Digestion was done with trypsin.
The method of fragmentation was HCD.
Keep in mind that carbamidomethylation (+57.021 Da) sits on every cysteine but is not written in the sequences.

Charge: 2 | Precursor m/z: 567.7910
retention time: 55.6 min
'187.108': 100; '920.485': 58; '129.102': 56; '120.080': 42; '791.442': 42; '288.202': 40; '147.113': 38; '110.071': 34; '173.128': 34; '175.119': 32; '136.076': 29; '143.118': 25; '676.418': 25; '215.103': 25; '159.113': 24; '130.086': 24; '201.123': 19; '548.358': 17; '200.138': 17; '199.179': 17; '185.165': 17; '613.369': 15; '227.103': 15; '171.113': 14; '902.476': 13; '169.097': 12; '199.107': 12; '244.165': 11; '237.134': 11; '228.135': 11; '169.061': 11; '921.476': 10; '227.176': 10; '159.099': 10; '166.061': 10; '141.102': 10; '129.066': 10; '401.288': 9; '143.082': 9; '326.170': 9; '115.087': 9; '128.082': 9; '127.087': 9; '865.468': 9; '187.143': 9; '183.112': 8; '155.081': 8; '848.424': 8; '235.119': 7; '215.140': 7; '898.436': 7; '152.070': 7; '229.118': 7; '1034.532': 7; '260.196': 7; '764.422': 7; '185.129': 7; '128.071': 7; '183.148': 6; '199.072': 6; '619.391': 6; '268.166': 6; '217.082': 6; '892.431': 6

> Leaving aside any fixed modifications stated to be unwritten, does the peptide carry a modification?
No, nothing to report.

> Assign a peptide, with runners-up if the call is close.
DVEDGAFLLR (0.99)

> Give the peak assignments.
187.108 = a2, 920.485 = y8, 120.080 = immonium F, 791.442 = y7, 288.202 = y2, 175.119 = y1, 676.418 = y6, 215.103 = b2, 548.358 = y4, 902.476 = y8-H2O, 401.288 = y3, 619.391 = y5

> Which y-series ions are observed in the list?
y1, y2, y3, y4, y5, y6, y7 and y8.

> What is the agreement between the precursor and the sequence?
A theoretical m/z of 567.7931 puts the error at -3.7 ppm.

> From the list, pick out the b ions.
b2.